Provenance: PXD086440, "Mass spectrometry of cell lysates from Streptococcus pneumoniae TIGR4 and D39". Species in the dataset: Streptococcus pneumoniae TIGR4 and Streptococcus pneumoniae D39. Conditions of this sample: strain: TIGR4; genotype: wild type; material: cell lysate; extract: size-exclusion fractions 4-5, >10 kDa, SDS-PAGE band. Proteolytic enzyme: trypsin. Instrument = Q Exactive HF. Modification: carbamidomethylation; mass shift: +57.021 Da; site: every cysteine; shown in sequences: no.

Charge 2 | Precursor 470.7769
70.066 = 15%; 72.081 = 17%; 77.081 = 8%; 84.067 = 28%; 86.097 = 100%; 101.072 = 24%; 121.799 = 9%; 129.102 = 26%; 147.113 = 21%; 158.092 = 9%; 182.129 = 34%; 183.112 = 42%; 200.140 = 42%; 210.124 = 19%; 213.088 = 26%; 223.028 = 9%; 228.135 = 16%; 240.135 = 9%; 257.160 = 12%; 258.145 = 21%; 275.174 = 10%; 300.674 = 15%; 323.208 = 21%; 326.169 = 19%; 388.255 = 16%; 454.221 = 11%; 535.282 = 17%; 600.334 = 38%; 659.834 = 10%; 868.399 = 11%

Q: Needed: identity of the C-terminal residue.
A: It is lysine (K).

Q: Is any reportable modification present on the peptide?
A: The answer is no.

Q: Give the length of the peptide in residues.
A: 8 amino acid residues.

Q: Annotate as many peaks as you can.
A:
y1	147.11
y2	275.17
y3	388.26
y5	600.33
y5^2+	300.67
b2	228.14
y1-H2O	129.10
y2-H2O	257.16
y2-NH3	258.15
b2-H2O	210.12
b3-H2O	323.21
b5-H2O	535.28
a1	101.07
a2	200.14
internal-PD	213.09
imm(P)	70.07
imm(V)	72.08
imm(L/I)	86.10

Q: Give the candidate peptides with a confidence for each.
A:
#1 QVLPDLQK: 0.98

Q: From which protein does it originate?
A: Immunoglobulin A1 protease (iga, Q97QP7, Streptococcus pneumoniae), residues 1272 to 1279.

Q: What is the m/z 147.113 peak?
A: At m/z 147.113: y1, corresponding to the last residue (K), charge 1+.

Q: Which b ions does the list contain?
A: b2.

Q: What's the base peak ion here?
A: The peak at m/z 86.097 is assigned to imm(L/I), which represents the immonium ion of leucine or isoleucine.